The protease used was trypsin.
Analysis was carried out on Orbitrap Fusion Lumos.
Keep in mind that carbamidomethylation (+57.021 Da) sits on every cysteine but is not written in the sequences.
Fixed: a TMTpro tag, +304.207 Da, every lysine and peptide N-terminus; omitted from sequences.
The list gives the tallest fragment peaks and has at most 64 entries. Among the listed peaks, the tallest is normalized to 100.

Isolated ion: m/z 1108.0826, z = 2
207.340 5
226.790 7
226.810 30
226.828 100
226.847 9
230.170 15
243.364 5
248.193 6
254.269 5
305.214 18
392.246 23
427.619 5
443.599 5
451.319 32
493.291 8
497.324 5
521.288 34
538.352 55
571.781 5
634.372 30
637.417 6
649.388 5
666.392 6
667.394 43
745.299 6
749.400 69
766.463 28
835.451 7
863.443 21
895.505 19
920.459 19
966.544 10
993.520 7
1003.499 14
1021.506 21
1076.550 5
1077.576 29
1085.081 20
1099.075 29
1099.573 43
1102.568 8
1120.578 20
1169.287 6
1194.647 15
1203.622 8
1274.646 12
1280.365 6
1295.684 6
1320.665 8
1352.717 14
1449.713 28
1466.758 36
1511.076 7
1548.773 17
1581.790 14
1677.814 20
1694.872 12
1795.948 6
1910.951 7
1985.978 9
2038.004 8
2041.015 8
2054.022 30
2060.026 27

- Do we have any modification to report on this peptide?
  Yes, it carries formylation on T9.

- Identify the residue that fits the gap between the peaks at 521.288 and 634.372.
  Between the peaks lies a gap of 113.084, matching leucine or isoleucine (L/I), for which the residue mass is 113.084.

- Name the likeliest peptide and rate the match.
  SELDNGTVT(+27.99)AEVESK
Match confidence: probable

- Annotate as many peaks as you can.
  whole tag 305.214; b1 392.246; y1 451.319; a2 493.291; b2 521.288; y2 538.352; b3 634.372; y3-H2O 649.388; y3 667.394; b4 749.400; y4 766.463; a5 835.451; b5 863.443; y5 895.505; b6 920.459; y6 966.544; a7 993.520; b7-H2O 1003.499; b7 1021.506; y7-H2O 1077.576; parent-H2O²⁺ 1099.075; parent-NH3²⁺ 1099.573; b8-H2O 1102.568; b8 1120.578; y8 1194.647; b10 1320.665; y10 1352.717; b11 1449.713; y11 1466.758; b12 1548.773; y12 1581.790; b13 1677.814; y13 1694.872